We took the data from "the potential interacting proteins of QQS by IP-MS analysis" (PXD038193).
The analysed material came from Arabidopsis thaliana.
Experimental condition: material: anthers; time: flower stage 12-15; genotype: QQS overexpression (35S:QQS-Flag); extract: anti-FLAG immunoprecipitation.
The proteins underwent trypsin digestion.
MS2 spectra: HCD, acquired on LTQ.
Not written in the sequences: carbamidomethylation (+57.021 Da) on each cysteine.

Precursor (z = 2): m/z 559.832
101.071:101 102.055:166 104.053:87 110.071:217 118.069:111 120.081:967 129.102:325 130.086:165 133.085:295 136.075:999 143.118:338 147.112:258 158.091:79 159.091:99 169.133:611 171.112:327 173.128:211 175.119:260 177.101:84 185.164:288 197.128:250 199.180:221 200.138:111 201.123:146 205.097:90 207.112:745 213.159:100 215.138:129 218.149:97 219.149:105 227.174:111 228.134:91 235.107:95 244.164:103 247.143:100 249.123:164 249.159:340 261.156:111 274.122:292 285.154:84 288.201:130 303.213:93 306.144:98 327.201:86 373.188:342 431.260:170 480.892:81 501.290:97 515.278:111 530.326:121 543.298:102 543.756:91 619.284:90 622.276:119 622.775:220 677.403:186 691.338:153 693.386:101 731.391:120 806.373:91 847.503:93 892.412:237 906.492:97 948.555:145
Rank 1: VATGLFVGLNK
Match confidence: 99%
Modified residues: none
Chemical formula: C52H87N13O14
Explained intensity: 28%
Precursor neutral mass: 1117.649 Da
Ions assigned: 120.081: imm(F) | 129.102: y1-H2O | 130.086: y1-NH3 | 143.118: a2 | 147.112: y1 | 171.112: b2 | 244.164: a3 | 261.156: y2 | 285.154: int GLN | 431.260: y4 | 501.290: y10-H2O²⁺ | 530.326: y5 | 677.403: y6 | 847.503: y8 | 948.555: y9